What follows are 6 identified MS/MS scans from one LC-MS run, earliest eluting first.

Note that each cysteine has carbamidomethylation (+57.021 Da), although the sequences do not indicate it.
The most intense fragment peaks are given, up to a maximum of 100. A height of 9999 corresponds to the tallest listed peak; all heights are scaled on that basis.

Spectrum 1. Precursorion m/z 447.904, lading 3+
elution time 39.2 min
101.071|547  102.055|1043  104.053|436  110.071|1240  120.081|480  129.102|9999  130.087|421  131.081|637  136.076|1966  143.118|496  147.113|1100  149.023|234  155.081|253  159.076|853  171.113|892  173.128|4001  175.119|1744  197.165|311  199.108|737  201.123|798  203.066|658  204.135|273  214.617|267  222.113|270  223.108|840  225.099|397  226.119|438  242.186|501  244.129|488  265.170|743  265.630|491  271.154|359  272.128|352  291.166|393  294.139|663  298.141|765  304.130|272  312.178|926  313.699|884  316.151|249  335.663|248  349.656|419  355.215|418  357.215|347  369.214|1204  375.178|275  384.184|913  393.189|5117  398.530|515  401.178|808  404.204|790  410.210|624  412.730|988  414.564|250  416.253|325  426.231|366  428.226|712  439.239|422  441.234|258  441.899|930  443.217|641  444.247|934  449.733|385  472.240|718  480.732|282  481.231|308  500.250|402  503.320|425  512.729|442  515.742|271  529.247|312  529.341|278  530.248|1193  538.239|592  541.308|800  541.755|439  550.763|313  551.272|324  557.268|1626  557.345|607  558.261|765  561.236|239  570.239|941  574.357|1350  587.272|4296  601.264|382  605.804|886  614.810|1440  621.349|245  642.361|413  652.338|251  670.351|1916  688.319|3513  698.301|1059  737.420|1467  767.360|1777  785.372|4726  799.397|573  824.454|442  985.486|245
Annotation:
* 175.119 = y1
* 312.178 = y2
* 443.217 = y3
* 222.113 = y3^2
* 530.248 = y4
* 265.630 = y4^2
* 587.272 = y5
* 294.139 = y5^2
* 688.319 = y6
* 785.372 = y7
* 393.189 = y7^2
* 449.733 = y8^2
* 985.486 = y9
* 550.763 = y10^2
* 614.810 = y11^2
* 410.210 = y11^3
* 242.186 = b2
* 357.215 = b3
* 444.247 = b4
* 570.239 = y5-NH3
* 335.663 = y6-H2O^2
* 767.360 = y7-H2O
* 384.184 = y7-H2O^2
* 541.755 = y10-H2O^2
* 605.804 = y11-H2O^2
* 426.231 = b4-H2O
* 737.420 = b7-H2O
* 369.214 = b7-H2O^2
* 416.253 = a4
* 441.899 = p-H2O^3
* 131.081 = internal-TG-CO
* 159.076 = internal-TG
* 171.113 = internal-PT-CO
* 173.128 = internal-SL-CO
* 199.108 = internal-PT
* 201.123 = internal-SL
* 203.066 = internal-DS
* 244.129 = internal-KD
* 298.141 = internal-DSL-H2O
* 316.151 = internal-DSL
* 104.053 = M immonium
* 110.071 = H immonium
Best match: IKDSLPTGSMHR
P(correct): 0.99
Further peaks fit a co-eluting peptide: RDEVGIEIHSGK (3+, m/z 447.24): y1 147.113, y2 204.135, y3 291.166, b3 401.178, y4 428.226, b4 500.250, y5 541.308, b5 557.268, b6 670.351, b7 799.397

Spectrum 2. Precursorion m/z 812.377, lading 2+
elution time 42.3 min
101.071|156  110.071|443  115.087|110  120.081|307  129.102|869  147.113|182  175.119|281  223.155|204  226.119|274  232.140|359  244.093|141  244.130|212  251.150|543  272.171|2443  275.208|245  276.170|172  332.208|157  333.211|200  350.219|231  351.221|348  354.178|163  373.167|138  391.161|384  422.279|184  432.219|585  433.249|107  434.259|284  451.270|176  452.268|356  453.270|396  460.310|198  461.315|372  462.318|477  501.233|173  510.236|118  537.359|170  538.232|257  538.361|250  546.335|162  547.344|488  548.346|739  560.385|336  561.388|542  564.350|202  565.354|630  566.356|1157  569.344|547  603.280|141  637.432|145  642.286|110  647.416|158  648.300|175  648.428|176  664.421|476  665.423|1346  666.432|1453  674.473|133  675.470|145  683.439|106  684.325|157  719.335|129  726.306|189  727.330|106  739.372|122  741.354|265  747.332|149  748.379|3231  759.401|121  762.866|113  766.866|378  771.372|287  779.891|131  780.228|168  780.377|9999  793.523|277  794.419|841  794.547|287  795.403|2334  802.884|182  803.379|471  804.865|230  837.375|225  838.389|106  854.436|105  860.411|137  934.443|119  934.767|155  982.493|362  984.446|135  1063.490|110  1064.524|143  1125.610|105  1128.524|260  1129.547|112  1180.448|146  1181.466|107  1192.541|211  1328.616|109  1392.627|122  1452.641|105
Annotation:
* 175.119 = y1
* 232.140 = y2
* 432.219 = y4
* 747.332 = y7
* 860.411 = y8
* 1192.541 = b10
* 1392.627 = b12
* 1328.616 = b12-CH4SO
* 780.377 = p-CH4SO^2
* 803.379 = p-H2O^2
Best match: AM(ox)REM(ox)ILAEDAEGR
P(correct): 0.90
Further peaks fit a co-eluting peptide: SGVEQKPQQPQNQM(ox)SFSEDPR (3+, m/z 811.71): b3 244.130, y2 272.171, b5 501.233, y7 837.375, b8 854.436, b9 982.493

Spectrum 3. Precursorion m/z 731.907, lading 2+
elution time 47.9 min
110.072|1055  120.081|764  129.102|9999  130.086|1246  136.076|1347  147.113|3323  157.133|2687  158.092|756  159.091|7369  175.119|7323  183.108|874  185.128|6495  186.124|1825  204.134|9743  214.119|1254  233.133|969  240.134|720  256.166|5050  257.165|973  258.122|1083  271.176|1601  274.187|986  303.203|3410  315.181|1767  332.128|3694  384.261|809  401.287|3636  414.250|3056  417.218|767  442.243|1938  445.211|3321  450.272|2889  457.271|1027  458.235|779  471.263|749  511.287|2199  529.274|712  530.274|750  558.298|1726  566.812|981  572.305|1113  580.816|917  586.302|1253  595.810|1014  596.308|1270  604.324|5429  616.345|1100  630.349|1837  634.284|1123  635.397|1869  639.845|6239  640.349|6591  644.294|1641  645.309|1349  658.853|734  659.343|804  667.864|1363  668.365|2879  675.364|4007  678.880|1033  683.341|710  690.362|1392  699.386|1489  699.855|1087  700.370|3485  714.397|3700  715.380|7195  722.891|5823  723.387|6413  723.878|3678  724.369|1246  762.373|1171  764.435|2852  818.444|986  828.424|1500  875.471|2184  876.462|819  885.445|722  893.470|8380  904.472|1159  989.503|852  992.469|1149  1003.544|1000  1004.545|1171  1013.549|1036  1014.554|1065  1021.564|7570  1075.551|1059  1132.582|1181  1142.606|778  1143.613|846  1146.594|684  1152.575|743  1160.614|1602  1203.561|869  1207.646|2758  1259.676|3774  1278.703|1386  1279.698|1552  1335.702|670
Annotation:
* 147.113 = y1
* 204.134 = y2
* 303.203 = y3
* 450.272 = y4
* 635.397 = y6
* 764.435 = y7
* 893.470 = y8
* 1021.564 = y9
* 511.287 = y9^2
* 1207.646 = y10
* 604.324 = y10^2
* 1278.703 = y11
* 639.845 = y11^2
* 675.364 = y12^2
* 185.128 = b2
* 256.166 = b3
* 442.243 = b4
* 699.386 = b6
* 828.424 = b7
* 885.445 = b8
* 1013.549 = b9
* 1160.614 = b10
* 580.816 = b10^2
* 1259.676 = b11
* 630.349 = b11^2
* 658.853 = b12^2
* 129.102 = y1-H2O
* 130.086 = y1-NH3
* 186.124 = y2-H2O
* 875.471 = y8-H2O
* 1003.544 = y9-H2O
* 1004.545 = y9-NH3
* 595.810 = y10-NH3^2
* 1142.606 = b10-H2O
* 157.133 = a2
* 414.250 = a4
* 722.891 = p-H2O^2
* 723.387 = p-NH3^2
* 258.122 = internal-AW
* 315.181 = internal-WK
* 120.081 = F immonium
* 159.091 = W immonium
* 596.308 = y10-NH3^2 isotope
* 640.349 = y11^2 isotope
* 1014.554 = b9 isotope
* 1143.613 = b10-H2O isotope
* 1279.698 = y11 isotope
Best match: LAAWKEEGKFVGK
P(correct): 0.99

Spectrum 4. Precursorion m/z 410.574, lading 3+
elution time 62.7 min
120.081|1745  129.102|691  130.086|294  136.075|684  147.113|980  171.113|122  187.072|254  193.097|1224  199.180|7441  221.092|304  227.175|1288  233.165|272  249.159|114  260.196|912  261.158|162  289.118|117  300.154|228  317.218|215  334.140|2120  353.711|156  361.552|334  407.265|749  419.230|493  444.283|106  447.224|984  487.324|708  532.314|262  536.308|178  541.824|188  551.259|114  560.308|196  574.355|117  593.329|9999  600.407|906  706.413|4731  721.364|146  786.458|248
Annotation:
* 147.113 = y1
* 261.158 = y3
* 786.458 = y8
* 541.824 = y11^2
* 361.552 = y11^3
* 129.102 = y1-H2O
* 130.086 = y1-NH3
* 120.081 = F immonium
Best match: FPAKPLAMLGGK
P(correct): 0.90
Further peaks fit a co-eluting peptide: ILGEFLK (2+, m/z 410.25): b2 227.175, y2 260.196, y3 407.265, y4 536.308, b5 560.308, y5 593.329, y6 706.413

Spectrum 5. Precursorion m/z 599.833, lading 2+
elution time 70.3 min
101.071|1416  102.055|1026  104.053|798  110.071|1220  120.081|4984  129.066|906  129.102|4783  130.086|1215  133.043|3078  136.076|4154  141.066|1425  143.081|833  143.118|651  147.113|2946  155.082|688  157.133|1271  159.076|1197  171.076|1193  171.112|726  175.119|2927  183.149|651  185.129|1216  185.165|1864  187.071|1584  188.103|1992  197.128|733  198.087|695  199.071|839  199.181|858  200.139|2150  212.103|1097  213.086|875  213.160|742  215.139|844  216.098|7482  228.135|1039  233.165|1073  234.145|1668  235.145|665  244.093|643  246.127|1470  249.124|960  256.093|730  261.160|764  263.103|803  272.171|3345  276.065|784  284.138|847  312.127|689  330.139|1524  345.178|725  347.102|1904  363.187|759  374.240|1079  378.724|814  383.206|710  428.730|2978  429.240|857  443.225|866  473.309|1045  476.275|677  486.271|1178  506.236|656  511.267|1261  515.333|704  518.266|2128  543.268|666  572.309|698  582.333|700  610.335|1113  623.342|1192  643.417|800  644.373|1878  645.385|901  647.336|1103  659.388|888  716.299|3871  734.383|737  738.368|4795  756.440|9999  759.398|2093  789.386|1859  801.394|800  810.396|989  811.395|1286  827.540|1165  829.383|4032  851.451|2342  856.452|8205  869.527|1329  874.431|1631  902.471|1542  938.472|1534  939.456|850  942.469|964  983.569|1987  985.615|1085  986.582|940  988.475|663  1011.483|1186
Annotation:
* 147.113 = y1
* 374.240 = y3
* 473.309 = y4
* 659.388 = y5
* 756.440 = y6
* 378.724 = y6^2
* 869.527 = y7
* 983.569 = y8
* 216.098 = b2
* 330.139 = b3
* 443.225 = b4
* 129.102 = y1-H2O
* 130.086 = y1-NH3
* 198.087 = b2-H2O
* 199.071 = b2-NH3
* 312.127 = b3-H2O
* 188.103 = a2
* 383.206 = internal-PWV
* 511.267 = internal-NLPW
* 610.335 = internal-PWVQV
* 101.071 = Q immonium
Best match: NTNLPWVQVK
P(correct): 0.99
Further peaks fit a co-eluting peptide: ADCIDFLESK (2+, m/z 599.28): b2 187.071, y2 234.145, b3 347.102, y3 363.187, y5 623.342, y6 738.368, y7 851.451, y8 1011.483

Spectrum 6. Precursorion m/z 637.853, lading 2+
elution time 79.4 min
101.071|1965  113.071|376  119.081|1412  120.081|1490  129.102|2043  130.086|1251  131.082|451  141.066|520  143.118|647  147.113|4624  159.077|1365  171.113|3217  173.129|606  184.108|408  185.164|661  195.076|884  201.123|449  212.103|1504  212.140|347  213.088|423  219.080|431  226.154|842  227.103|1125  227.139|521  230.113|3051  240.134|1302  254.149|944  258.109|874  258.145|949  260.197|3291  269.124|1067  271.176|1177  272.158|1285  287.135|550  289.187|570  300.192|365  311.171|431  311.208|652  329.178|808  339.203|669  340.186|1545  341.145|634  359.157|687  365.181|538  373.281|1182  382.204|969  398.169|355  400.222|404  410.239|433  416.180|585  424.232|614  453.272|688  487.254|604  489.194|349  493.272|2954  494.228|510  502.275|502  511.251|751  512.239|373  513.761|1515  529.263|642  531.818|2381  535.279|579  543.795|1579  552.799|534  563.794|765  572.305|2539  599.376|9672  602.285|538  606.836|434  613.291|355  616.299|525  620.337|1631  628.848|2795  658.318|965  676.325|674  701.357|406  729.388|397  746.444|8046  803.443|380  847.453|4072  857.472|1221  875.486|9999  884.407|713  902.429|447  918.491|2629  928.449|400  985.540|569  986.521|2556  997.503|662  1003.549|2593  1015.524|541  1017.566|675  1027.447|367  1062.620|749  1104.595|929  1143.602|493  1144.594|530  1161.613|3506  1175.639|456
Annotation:
* 147.113 = y1
* 260.197 = y2
* 373.281 = y3
* 599.376 = y5
* 300.192 = y5^2
* 746.444 = y6
* 875.486 = y7
* 1003.549 = y8
* 502.275 = y8^2
* 1104.595 = y9
* 552.799 = y9^2
* 1161.613 = y10
* 171.113 = b2
* 272.158 = b3
* 400.222 = b4
* 529.263 = b5
* 676.325 = b6
* 902.429 = b8
* 129.102 = y1-H2O
* 130.086 = y1-NH3
* 857.472 = y7-H2O
* 985.540 = y8-H2O
* 986.521 = y8-NH3
* 493.272 = y8-H2O^2
* 543.795 = y9-H2O^2
* 1143.602 = y10-H2O
* 1144.594 = y10-NH3
* 572.305 = y10-H2O^2
* 254.149 = b3-H2O
* 382.204 = b4-H2O
* 511.251 = b5-H2O
* 512.239 = b5-NH3
* 658.318 = b6-H2O
* 884.407 = b8-H2O
* 997.503 = b9-H2O
* 143.118 = a2
* 628.848 = p-H2O^2
* 131.082 = internal-GT-CO
* 141.066 = internal-GT-H2O
* 159.077 = internal-GT
* 212.103 = internal-TQ-H2O
* 227.103 = internal-PE
* 230.113 = internal-TQ
* 258.109 = internal-QE
* 269.124 = internal-GTQ-H2O
* 287.135 = internal-GTQ
* 340.186 = internal-PEI
* 341.145 = internal-TQE-H2O
* 359.157 = internal-TQE
* 416.180 = internal-GTQE
* 453.272 = internal-PEIL
* 487.254 = internal-FPEI
* 101.071 = Q immonium
* 120.081 = F immonium
Best match: LGTQEFPEILK
P(correct): 0.99

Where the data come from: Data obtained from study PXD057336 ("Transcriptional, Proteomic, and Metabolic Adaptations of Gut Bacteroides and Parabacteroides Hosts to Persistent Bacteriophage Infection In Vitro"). The digesting enzyme was trypsin. Spectra were recorded on Orbitrap Exploris 480 using HCD fragmentation.